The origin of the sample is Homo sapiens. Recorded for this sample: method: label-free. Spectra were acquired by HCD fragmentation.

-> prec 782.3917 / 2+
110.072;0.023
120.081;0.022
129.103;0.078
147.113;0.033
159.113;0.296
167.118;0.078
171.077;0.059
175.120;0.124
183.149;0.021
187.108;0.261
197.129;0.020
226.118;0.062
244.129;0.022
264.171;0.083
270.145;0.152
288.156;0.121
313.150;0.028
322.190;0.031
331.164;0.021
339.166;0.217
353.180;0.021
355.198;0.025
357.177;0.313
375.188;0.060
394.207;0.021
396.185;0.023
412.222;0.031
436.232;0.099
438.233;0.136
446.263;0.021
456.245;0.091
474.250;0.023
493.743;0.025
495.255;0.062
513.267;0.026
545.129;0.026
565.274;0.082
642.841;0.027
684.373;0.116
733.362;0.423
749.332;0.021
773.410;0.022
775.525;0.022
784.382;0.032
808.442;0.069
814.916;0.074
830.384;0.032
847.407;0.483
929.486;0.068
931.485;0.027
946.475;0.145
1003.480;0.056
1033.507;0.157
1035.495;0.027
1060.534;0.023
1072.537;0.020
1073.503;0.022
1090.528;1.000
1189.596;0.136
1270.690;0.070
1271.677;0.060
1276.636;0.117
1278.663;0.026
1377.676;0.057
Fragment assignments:
m/z 120.08: immonium F
m/z 159.11: a2
m/z 175.12: y1
m/z 187.11: b2
m/z 226.12: internal-SVG-H2O
m/z 244.13: internal-SVG
m/z 270.15: b3-H2O
m/z 288.16: b3
m/z 322.19: y2
m/z 331.16: internal-SVGS
m/z 357.18: b4-H2O
m/z 375.19: b4
m/z 436.23: y3
m/z 456.25: b5-H2O
m/z 513.27: b6-H2O
m/z 565.27: y4
m/z 733.36: y6
m/z 830.38: y7-NH3
m/z 847.41: y7
m/z 946.48: y8
m/z 1033.51: y9
m/z 1073.50: y10-NH3
m/z 1090.53: y10
m/z 1189.60: y11
m/z 1276.64: y12
m/z 1377.68: y13
Likeliest peptide: SVTSVGSVNPAENFR
Estimated probability: 99%
Modified residues: none
Elemental formula: C66H106N20O24
Calculated monoisotopic mass: 1562.7689 Da
Intensity explained: 71%
Bond coverage: 12 of 14
Protein match: X-ray repair cross-complementing protein 5 (XRCC5, P13010)
Species: Homo sapiens
Order not fixed by the main ion series: S1-V2, P10-A11